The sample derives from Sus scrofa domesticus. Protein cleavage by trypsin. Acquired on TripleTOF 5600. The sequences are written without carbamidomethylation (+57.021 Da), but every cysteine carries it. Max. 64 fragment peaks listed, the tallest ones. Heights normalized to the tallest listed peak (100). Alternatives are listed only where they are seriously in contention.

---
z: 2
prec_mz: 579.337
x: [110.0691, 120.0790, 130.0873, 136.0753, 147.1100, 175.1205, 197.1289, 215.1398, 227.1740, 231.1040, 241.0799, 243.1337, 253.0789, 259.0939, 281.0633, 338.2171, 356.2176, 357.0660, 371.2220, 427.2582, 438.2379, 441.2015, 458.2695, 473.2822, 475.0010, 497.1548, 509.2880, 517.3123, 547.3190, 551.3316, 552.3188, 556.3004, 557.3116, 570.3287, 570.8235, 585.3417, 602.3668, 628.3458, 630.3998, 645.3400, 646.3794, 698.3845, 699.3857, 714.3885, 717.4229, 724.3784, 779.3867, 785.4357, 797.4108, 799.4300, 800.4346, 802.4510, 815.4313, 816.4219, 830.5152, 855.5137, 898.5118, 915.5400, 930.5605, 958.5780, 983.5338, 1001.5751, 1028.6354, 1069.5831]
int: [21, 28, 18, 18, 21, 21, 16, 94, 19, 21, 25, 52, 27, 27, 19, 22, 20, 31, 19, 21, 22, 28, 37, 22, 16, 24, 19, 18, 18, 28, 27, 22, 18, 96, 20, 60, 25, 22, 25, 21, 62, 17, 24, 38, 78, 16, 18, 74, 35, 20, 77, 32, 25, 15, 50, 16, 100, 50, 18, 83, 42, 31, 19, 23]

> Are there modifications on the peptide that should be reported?
The answer is no.

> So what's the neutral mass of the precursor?
1156.659 Da = 2 × (m/z − 1.00728).

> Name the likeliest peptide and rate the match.
#1 EILAELTGRR [0.95]

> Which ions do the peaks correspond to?
175.1205 [y1 +R], 602.3668 [y5], 802.4510 [y7 +AE], 915.5400 [y8 +L], 458.2695 [y8^2+], 1028.6354 [y9 +I], 243.1337 [b2 +EI], 356.2176 [b3 +L], 427.2582 [b4 +A], 556.3004 [b5 +E], 983.5338 [b9], 371.2220 [y3-NH3], 585.3417 [y5-NH3], 714.3885 [y6-NH3], 785.4357 [y7-NH3], 898.5118 [y8-NH3], 215.1398 [a2], 570.3287 [parent-H2O^2+], 570.8235 [parent-NH3^2+], 227.1740 [internal IL]

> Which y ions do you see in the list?
y1, y5, y7, y8 and y9.

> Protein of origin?
Pyruvate dehydrogenase E1 component subunit alpha, somatic form, mitochondrial (PDHA1, P29804), residues 132 to 141 (other genes whose proteins hold it: 1).